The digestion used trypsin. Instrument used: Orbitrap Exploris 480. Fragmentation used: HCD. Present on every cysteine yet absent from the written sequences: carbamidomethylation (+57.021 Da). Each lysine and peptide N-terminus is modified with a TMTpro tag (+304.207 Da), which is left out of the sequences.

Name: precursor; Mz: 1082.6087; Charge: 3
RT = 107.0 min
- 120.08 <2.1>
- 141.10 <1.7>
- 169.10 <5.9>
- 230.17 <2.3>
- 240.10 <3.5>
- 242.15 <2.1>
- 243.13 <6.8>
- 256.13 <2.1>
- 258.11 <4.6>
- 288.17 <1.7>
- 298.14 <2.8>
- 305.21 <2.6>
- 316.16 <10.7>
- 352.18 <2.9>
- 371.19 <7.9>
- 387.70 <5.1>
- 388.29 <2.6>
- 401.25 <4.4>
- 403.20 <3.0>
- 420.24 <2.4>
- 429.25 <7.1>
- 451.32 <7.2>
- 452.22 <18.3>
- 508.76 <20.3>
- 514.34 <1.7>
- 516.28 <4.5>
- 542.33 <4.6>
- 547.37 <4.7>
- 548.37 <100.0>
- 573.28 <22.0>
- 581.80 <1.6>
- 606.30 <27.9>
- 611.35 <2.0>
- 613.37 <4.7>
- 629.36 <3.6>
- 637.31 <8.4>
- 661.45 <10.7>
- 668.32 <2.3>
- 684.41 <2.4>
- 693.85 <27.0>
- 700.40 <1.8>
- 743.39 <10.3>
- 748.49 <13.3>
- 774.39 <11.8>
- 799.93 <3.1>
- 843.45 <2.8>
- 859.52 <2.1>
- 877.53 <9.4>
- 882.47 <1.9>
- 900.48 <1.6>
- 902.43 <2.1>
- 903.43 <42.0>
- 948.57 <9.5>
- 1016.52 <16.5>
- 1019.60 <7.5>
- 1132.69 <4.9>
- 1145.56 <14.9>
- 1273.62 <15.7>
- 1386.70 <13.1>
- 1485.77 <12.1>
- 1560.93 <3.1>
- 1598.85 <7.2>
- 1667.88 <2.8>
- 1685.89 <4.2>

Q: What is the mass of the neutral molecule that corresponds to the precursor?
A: The neutral mass is 3244.804 Da, from (m/z − 1.00728) × 3.

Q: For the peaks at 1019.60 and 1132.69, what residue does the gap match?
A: A residue mass of 113.08, that of leucine or isoleucine (L/I), matches the observed gap of 113.09.

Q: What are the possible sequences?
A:
1. N(+0.98)ADPAELEQIVLSPAFILAAESLPK - 0.98

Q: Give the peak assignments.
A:
imm. F: 120.08
PA-CO internal: 141.10
PA internal: 169.10
EQ-H2O internal: 240.10
QI internal: 242.15
EL internal: 243.13
SPA internal: 256.13
EQ internal: 258.11
PAE internal: 298.14
whole tag: 305.21
PAF internal: 316.16
LEQ internal: 371.19
SPAF internal: 403.20
b_1: 420.24
PAFI internal: 429.25
y_1: 451.32
PAFIL internal: 542.33
y_2: 548.37
b_3: 606.30
PAFILA internal: 613.37
y_3: 661.45
PAELEQ internal: 668.32
y_4: 748.49
b_5: 774.39
y_5-H2O: 859.52
y_5: 877.53
b_6: 903.43
y_6: 948.57
b_7: 1016.52
y_7: 1019.60
y_8: 1132.69
b_8: 1145.56
b_9: 1273.62
b_10: 1386.70
b_11: 1485.77
y_12: 1560.93
b_12: 1598.85
b_13-H2O: 1667.88
b_13: 1685.89

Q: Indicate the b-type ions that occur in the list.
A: b1, b3, b5, b6, b7, b8, b9, b10, b11, b12 and b13.